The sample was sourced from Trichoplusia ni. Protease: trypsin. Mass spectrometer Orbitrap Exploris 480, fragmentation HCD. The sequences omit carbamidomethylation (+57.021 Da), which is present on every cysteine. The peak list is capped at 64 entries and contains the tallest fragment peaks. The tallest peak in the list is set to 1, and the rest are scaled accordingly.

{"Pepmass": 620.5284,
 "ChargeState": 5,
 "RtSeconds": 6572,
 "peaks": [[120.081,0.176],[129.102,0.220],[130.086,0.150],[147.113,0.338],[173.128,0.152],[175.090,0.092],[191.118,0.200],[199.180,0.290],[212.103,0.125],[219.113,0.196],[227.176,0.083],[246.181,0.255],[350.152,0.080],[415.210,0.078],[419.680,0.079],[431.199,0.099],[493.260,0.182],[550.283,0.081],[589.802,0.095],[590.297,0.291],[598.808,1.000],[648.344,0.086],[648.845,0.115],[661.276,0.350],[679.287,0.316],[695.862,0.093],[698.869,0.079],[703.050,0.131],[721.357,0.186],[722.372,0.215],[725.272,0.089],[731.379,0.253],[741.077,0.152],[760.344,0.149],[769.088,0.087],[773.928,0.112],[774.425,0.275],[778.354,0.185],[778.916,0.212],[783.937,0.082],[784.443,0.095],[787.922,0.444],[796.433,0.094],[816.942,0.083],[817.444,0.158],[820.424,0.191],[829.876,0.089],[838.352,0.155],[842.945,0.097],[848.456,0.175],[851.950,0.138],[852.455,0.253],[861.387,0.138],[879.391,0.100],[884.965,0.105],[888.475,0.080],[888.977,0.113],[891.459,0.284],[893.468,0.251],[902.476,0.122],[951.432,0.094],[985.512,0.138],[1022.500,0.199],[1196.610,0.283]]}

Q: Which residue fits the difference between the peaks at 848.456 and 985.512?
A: The difference is 137.056, which corresponds to histidine (H), residue mass 137.059.

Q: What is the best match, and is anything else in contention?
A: EFRMDVTILREALQTVPNHSCELIVK
Probability correct: 0.99
Other possibilities: none

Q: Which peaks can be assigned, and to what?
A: y10^2+ 598.808; b13^2+ 787.922; b5-H2O 661.276; y1 147.113; b5 679.287; y10-NH3^2+ 590.297; internal IL-CO 199.180; y10 1196.610; y20^3+ 774.425; y2 246.181; b12^2+ 731.379; b14^2+ iso1 852.455; b15-H2O^2+ 893.468; y1-H2O 129.102; b12-H2O^2+ 722.372; b13-H2O^2+ 778.916; b6 778.354; y8^2+ 493.260; imm(F) 120.081; y7 848.456; y1-NH3 130.086; b6-H2O 760.344; b7-H2O 861.387; y8 985.512; b14^2+ 851.950; y18^3+ 703.050; internal PN 212.103; b15^2+ 902.476; y11^2+ iso1 648.845; b7-H2O^2+ 431.199; b14-H2O^2+ 842.945; y10-H2O^2+ 589.802; b11^2+ 695.862; internal PNHSCE 725.272; y11^2+ 648.344; internal IL 227.176; y9^2+ 550.283; y12^2+ 698.869; b3-H2O 415.210

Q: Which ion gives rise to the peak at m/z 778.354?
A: That's b6 at m/z 778.354, in other words the first 6 residues (EFRMDV), charge 1+.